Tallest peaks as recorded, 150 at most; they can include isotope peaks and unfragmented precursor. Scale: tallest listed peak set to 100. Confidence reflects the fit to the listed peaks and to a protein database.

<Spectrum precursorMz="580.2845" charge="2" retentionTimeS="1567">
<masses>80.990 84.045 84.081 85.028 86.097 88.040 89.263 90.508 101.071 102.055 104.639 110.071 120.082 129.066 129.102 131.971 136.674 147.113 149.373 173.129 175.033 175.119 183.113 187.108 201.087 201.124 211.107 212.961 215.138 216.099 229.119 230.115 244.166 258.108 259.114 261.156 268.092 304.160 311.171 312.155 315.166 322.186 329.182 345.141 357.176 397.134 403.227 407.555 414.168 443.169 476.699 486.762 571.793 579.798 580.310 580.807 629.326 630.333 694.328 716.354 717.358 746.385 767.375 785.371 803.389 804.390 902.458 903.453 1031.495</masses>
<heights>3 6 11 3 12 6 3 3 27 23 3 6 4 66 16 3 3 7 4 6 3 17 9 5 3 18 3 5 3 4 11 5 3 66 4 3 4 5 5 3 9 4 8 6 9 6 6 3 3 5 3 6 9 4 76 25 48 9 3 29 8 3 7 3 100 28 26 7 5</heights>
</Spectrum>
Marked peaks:
  175.12 y1 +R
  304.16 y2 +E
  403.23 y3 +V
  629.33 y5 +PE
  315.17 y5++
  716.35 y6 +S
  803.39 y7 +S
  902.46 y8 +V
  1031.50 y9 +E
  129.07 b2 +GA
  258.11 b3 +E
  357.18 b4 +V
  785.37 y7-H2O
  101.07 a2
  230.12 a3
  329.18 a4
  187.11 internal VS
  201.09 internal AE
  201.12 internal EV-CO
  211.11 internal EV-H2O
  229.12 internal EV
  84.05 immonium E-H2O
  102.06 immonium E
  259.11 b3 isotope
  630.33 y5 isotope
  717.36 y6 isotope
  804.39 y7 isotope
  903.45 y8 isotope
Shortlist:
1. GAEVSSPEVER (99%)
Modified residues: none
Calculated mass: 1158.5517 Da
Bond coverage: 8 of 10
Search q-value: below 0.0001
Protein: Zinc phosphodiesterase ELAC protein 2 (ELAC2, E1BDK7)
Organism: Bos taurus
Precursor neutral mass: 1158.554 Da

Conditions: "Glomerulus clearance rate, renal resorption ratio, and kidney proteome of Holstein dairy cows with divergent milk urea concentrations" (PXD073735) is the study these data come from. Taxonomy: Bos taurus. Recorded for this sample: strain: German Holstein; material: kidney cortex and medulla; medium: total mixed ration, 15% crude protein. Digestion was done with trypsin. The measurements were made on Q Exactive HF.